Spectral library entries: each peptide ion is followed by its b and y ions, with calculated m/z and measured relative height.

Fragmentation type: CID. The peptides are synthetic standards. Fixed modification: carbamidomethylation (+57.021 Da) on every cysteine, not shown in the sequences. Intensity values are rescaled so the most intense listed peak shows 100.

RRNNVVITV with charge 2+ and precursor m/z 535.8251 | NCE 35
<peaks>
moz 219.13 rel 24 annotation y2
moz 271.15 rel 20 annotation b4++
moz 313.21 rel 12 annotation b2
moz 320.69 rel 20 annotation b5++
moz 370.22 rel 84 annotation b6++
moz 427.25 rel 100 annotation b3
moz 477.29 rel 80 annotation b8++
moz 739.43 rel 12 annotation b6
moz 852.52 rel 8 annotation b7
</peaks>

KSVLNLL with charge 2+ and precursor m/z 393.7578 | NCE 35
<peaks>
moz 132.10 rel 24 annotation y1
moz 216.13 rel 1 annotation b2
moz 245.19 rel 22 annotation y2
moz 315.20 rel 11 annotation b3
moz 328.21 rel 9 annotation b6++
moz 359.23 rel 18 annotation y3
moz 428.29 rel 22 annotation b4
moz 472.31 rel 7 annotation y4
moz 542.33 rel 30 annotation b5
moz 655.41 rel 100 annotation b6
</peaks>

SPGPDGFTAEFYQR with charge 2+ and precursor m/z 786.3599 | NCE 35
<peaks>
moz 242.11 rel 2 annotation b3
moz 303.18 rel 5 annotation y2
moz 454.19 rel 14 annotation b5
moz 466.24 rel 18 annotation y3
moz 511.21 rel 3 annotation b6
moz 613.31 rel 39 annotation y4
moz 658.28 rel 7 annotation b7
moz 665.81 rel 38 annotation y11++
moz 694.32 rel 100 annotation y12++
moz 742.35 rel 62 annotation y5
moz 759.33 rel 9 annotation b8
moz 813.39 rel 40 annotation y6
moz 830.37 rel 3 annotation b9
moz 914.44 rel 79 annotation y7
moz 959.41 rel 9 annotation b10
moz 1061.51 rel 24 annotation y8
moz 1106.48 rel 5 annotation b11
moz 1118.53 rel 59 annotation y9
moz 1233.55 rel 8 annotation y10
moz 1269.54 rel 2 annotation b12
moz 1330.61 rel 13 annotation y11
moz 1387.63 rel 22 annotation y12
moz 1397.60 rel 3 annotation b13
</peaks>

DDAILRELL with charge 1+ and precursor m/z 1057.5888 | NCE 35
<peaks>
moz 415.18 rel 1 annotation b4
moz 530.33 rel 1 annotation y4
moz 643.41 rel 1 annotation y5
moz 684.37 rel 4 annotation b6
moz 756.50 rel 1 annotation y6
moz 813.41 rel 5 annotation b7
moz 827.53 rel 100 annotation y7
moz 926.49 rel 8 annotation b8
moz 942.56 rel 49 annotation y8
</peaks>

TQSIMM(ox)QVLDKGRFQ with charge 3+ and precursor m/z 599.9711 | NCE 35
<peaks>
moz 230.11 rel 6 annotation b2
moz 507.27 rel 1 annotation y4
moz 561.27 rel 1 annotation b5
moz 619.32 rel 1 annotation y10++
moz 635.36 rel 1 annotation y5
moz 684.84 rel 7 annotation y11++
moz 741.38 rel 14 annotation y12++
moz 752.88 rel 6 annotation b13++
moz 784.90 rel 100 annotation y13++
moz 826.42 rel 5 annotation b14++
</peaks>

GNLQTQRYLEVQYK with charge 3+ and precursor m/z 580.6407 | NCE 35
<peaks>
moz 172.07 rel 4 annotation b2
moz 269.16 rel 1 annotation y4++
moz 285.16 rel 12 annotation b3
moz 310.18 rel 4 annotation y2
moz 333.68 rel 1 annotation y5++
moz 390.22 rel 6 annotation y6++
moz 399.71 rel 3 annotation b7++
moz 413.21 rel 8 annotation b4
moz 438.23 rel 6 annotation y3
moz 471.75 rel 3 annotation y7++
moz 481.25 rel 12 annotation b8++
moz 514.26 rel 10 annotation b5
moz 537.30 rel 34 annotation y4
moz 537.79 rel 44 annotation b9++
moz 549.80 rel 20 annotation y8++
moz 602.31 rel 11 annotation b10++
moz 613.83 rel 29 annotation y9++
moz 642.32 rel 6 annotation b6
moz 651.84 rel 6 annotation b11++
moz 664.35 rel 54 annotation y10++
moz 666.35 rel 54 annotation y5
moz 715.87 rel 6 annotation b12++
moz 728.38 rel 100 annotation y11++
moz 779.43 rel 19 annotation y6
moz 784.93 rel 55 annotation y12++
moz 797.40 rel 42 annotation b13++
moz 798.42 rel 38 annotation b7
moz 942.49 rel 7 annotation y7
moz 961.48 rel 2 annotation b8
</peaks>

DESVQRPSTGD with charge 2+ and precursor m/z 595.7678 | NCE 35
<peaks>
moz 245.08 rel 22 annotation b2
moz 292.11 rel 6 annotation y3
moz 332.11 rel 19 annotation b3
moz 380.68 rel 6 annotation y7++
moz 430.22 rel 12 annotation y8++
moz 431.18 rel 12 annotation b4
moz 473.73 rel 25 annotation y9++
moz 476.20 rel 81 annotation y5
moz 500.74 rel 19 annotation b9++
moz 529.25 rel 69 annotation b10++
moz 538.25 rel 25 annotation y10++
moz 559.24 rel 31 annotation b5
moz 632.30 rel 56 annotation y6
moz 715.34 rel 100 annotation b6
moz 760.36 rel 84 annotation y7
moz 812.39 rel 12 annotation b7
moz 859.43 rel 19 annotation y8
moz 899.42 rel 9 annotation b8
moz 946.46 rel 47 annotation y9
moz 1000.47 rel 6 annotation b9
</peaks>

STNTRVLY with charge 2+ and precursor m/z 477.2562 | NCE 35
<peaks>
moz 182.08 rel 46 annotation y1
moz 189.09 rel 9 annotation b2
moz 295.17 rel 20 annotation y2
moz 330.18 rel 3 annotation b6++
moz 383.22 rel 5 annotation y6++
moz 386.72 rel 25 annotation b7++
moz 394.23 rel 6 annotation y3
moz 404.18 rel 4 annotation b4
moz 433.74 rel 2 annotation y7++
moz 550.33 rel 5 annotation y4
moz 560.28 rel 11 annotation b5
moz 651.38 rel 6 annotation y5
moz 659.35 rel 28 annotation b6
moz 765.43 rel 29 annotation y6
moz 772.43 rel 100 annotation b7
</peaks>

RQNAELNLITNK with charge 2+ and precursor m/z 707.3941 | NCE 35
<peaks>
moz 261.16 rel 9 annotation y2
moz 356.69 rel 1 annotation b6++
moz 362.20 rel 30 annotation y3
moz 399.21 rel 2 annotation b3
moz 413.71 rel 2 annotation b7++
moz 470.25 rel 21 annotation b4
moz 475.29 rel 10 annotation y4
moz 526.80 rel 2 annotation b9++
moz 577.32 rel 12 annotation b10++
moz 588.37 rel 6 annotation y5
moz 599.29 rel 28 annotation b5
moz 634.34 rel 2 annotation b11++
moz 712.37 rel 7 annotation b6
moz 815.50 rel 8 annotation y7
moz 826.42 rel 37 annotation b7
moz 939.50 rel 51 annotation b8
moz 944.54 rel 2 annotation y8
moz 1015.58 rel 2 annotation y9
moz 1052.58 rel 100 annotation b9
moz 1129.62 rel 2 annotation y10
moz 1153.63 rel 28 annotation b10
moz 1257.68 rel 4 annotation y11
moz 1267.68 rel 14 annotation b11
</peaks>

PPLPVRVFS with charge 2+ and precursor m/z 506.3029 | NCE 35
<peaks>
moz 195.11 rel 3 annotation b2
moz 253.12 rel 4 annotation y2
moz 308.20 rel 15 annotation b3
moz 330.71 rel 4 annotation b6++
moz 352.71 rel 22 annotation y6++
moz 380.25 rel 3 annotation b7++
moz 405.25 rel 3 annotation b4
moz 409.25 rel 7 annotation y7++
moz 453.78 rel 19 annotation b8++
moz 457.78 rel 23 annotation y8++
moz 607.36 rel 4 annotation y5
moz 704.41 rel 100 annotation y6
moz 759.49 rel 4 annotation b7
moz 817.49 rel 16 annotation y7
moz 906.56 rel 1 annotation b8
moz 914.55 rel 26 annotation y8
</peaks>

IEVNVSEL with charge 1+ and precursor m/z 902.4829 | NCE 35
<peaks>
moz 342.20 rel 5 annotation b3
moz 348.18 rel 2 annotation y3
moz 447.24 rel 2 annotation y4
moz 456.25 rel 19 annotation b4
moz 555.31 rel 67 annotation b5
moz 561.29 rel 11 annotation y5
moz 642.35 rel 21 annotation b6
moz 660.36 rel 16 annotation y6
moz 771.39 rel 100 annotation b7
moz 789.40 rel 5 annotation y7
</peaks>